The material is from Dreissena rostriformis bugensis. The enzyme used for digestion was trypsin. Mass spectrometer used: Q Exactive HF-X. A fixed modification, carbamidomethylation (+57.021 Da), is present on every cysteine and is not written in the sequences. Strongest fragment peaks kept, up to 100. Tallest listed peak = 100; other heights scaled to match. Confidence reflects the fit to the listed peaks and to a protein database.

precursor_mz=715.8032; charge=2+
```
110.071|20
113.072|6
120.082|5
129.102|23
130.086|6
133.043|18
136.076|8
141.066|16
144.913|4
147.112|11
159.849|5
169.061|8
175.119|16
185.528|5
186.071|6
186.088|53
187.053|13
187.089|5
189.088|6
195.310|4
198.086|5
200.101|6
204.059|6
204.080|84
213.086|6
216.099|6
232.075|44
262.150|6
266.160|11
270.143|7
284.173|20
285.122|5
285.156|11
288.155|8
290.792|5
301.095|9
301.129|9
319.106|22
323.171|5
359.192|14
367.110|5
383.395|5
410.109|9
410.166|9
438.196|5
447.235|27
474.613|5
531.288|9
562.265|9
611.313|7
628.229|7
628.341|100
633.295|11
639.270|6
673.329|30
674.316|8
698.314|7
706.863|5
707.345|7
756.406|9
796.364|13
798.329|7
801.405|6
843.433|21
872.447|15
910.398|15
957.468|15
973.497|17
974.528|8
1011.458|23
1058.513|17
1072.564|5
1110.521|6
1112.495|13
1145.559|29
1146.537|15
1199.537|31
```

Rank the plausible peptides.
CASTTNYADYHK
Estimated confidence: very high

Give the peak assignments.
110.071 H immonium; 129.102 y1-H2O+; 130.086 y1-NH3+; 133.043 a1+; 136.076 Y immonium; 147.112 y1+; 204.080 a2+; 232.075 b2+; 266.160 y2-H2O+; 284.173 y2+; 301.095 b3-H2O+; 319.106 b3+; 447.235 y3+; 562.265 y4+; 633.295 y5+; 796.364 y6+; 910.398 y7+; 1011.458 y8+; 1112.495 y9+; 1199.537 y10+

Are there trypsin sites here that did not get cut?
No.

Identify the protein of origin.
Cellulase (DPMN_122766, A0A9D4GP50, Dreissena polymorpha), residues 34 to 45 (other genes whose proteins hold it: 1).

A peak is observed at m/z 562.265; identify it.
It is y4+ at m/z 562.265: the last 4 residues (DYHK), charge 1+.

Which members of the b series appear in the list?
b2 and b3.